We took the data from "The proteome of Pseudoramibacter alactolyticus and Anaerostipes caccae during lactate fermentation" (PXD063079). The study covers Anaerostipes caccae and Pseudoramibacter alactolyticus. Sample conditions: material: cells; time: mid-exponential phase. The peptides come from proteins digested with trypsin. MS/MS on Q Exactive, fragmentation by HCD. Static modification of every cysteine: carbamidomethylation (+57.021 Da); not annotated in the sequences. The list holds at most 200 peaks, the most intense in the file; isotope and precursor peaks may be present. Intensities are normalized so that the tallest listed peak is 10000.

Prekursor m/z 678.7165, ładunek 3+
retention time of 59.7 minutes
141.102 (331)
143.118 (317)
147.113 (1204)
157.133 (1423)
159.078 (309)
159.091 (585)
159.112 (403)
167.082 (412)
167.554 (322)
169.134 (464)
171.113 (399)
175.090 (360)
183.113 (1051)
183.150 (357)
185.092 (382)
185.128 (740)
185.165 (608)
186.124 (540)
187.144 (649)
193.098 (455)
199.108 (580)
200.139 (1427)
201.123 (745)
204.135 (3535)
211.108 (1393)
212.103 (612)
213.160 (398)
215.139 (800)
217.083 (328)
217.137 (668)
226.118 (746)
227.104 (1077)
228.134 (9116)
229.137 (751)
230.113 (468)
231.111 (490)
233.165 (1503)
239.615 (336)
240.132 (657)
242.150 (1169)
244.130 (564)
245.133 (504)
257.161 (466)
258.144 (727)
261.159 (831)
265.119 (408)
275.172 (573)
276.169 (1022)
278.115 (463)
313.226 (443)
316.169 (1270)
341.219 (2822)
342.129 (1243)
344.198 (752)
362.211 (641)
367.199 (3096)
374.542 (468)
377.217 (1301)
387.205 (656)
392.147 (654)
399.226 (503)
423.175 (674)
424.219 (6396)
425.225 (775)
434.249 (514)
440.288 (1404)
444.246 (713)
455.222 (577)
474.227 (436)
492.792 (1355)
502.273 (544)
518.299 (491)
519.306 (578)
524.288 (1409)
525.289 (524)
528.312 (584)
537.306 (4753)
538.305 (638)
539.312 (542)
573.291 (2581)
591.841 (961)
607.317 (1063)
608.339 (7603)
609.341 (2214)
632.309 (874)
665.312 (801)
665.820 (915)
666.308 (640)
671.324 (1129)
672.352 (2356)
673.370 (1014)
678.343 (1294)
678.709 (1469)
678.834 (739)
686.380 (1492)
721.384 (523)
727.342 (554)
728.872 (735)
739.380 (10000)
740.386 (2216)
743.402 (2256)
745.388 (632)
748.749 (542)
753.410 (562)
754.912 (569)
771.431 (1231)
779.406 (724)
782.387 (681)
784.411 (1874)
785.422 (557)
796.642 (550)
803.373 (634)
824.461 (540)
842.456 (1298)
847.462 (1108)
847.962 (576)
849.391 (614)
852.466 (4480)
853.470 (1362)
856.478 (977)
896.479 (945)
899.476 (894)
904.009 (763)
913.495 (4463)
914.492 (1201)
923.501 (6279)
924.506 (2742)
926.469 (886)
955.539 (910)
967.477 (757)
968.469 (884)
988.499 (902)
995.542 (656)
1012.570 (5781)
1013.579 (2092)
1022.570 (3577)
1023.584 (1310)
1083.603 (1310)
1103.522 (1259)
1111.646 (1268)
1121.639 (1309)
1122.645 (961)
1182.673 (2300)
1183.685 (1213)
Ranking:
1) LNIVTDKEVVAIMALGYGK	0.99
Modified residues: none
Elemental formula: C92H156N22O27S
Calculated monoisotopic mass: 2033.1231 Da
Backbone bonds with an ion: 14 of 18
Measured neutral mass: 2033.128 Da
Labelled peaks:
* 739.380 = y7
* 228.134 = b2
* 608.339 = y6
* 424.219 = y4
* 923.501 = y9
* 1012.570 = b9
* 537.306 = y5
* 852.466 = y8
* 913.495 = b8
* 1022.570 = y10
* 204.135 = y2
* 367.199 = y3
* 341.219 = b3
* 924.506 = y9 iso1
* 1182.673 = b11
* 740.386 = y7 iso1
* 609.341 = y6 iso1
* 1013.579 = b9 iso1
* 200.139 = a2
* 157.133 = internal AI-CO
* 440.288 = b4
* 211.108 = b2-NH3
* 853.470 = y8 iso1
* 1121.639 = y11
* 316.169 = internal AIM
* 1111.646 = b10
* 1183.685 = b11 iso1
* 147.113 = y1
* 914.492 = b8 iso1
* 242.150 = internal ALG
* 847.462 = y16++
* 183.113 = internal VT-H2O
* 591.841 = b11++
* 1122.645 = y11 iso1
* 896.479 = b8-NH3
* 425.225 = y4 iso1
* 904.009 = y17++
* 229.137 = b2 iso1
* 201.123 = internal VT
* 185.128 = internal AI
* 258.144 = internal KE
* 444.246 = internal VTDK
* 217.137 = internal IM-CO
* 240.132 = internal KE-H2O
* 995.542 = b9-NH3
* 387.205 = internal AIMA
* 538.305 = y5 iso1
* 185.165 = internal IV-CO
* 847.962 = y16++ iso1
* 244.130 = internal DK
* 186.124 = y2-H2O
* 245.133 = internal IM
* 399.226 = internal EVVA
* 278.115 = internal GYG
* 313.226 = a3
* 171.113 = internal VA
* 213.160 = internal IV
* 217.083 = internal TD
* 143.118 = internal VA-CO